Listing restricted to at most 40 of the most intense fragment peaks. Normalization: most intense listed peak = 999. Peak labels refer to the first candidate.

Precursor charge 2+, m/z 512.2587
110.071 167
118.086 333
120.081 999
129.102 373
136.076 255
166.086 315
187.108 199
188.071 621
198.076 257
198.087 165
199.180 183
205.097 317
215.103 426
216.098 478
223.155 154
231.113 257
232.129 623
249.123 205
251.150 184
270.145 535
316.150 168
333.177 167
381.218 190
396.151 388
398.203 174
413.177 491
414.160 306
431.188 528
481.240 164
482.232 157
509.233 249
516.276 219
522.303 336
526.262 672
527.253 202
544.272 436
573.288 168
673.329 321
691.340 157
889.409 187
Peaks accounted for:
118.09  y1
120.08  immonium F
198.09  b2-H2O
215.10  y2-NH3
216.10  b2
231.11  internal-FT-H2O
232.13  y2
249.12  internal-FT
316.15  y3-NH3
333.18  y3
413.18  b4-H2O
414.16  b4-NH3
431.19  b4
516.28  a5
526.26  b5-H2O
544.27  b5
673.33  b6-H2O
691.34  b6
889.41  b8-NH3
Candidates, best first:
- QSNTIFTNV 0.99
Mods: none | Chemical formula: C44H70N12O16 | Calculated monoisotopic mass: 1022.5033 Da | Intensity explained: 56% | Cleavages seen: 6 of 8 | Species: Homo sapiens | Residues whose order the peaks leave open: Q1-S2, N3-T4

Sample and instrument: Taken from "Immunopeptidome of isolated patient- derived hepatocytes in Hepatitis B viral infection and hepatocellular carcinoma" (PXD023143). The biological source of the sample is Homo sapiens. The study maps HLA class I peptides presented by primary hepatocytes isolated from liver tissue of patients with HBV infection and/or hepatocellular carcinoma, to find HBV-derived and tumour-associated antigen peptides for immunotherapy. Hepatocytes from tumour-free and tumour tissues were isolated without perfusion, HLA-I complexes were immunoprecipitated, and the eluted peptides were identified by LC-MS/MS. The sample: extract: HLA-I bound peptides (immunoprecipitation). The analysis was done without digesting the sample with a protease. Note that the data were acquired on Orbitrap Fusion Lumos with HCD fragmentation.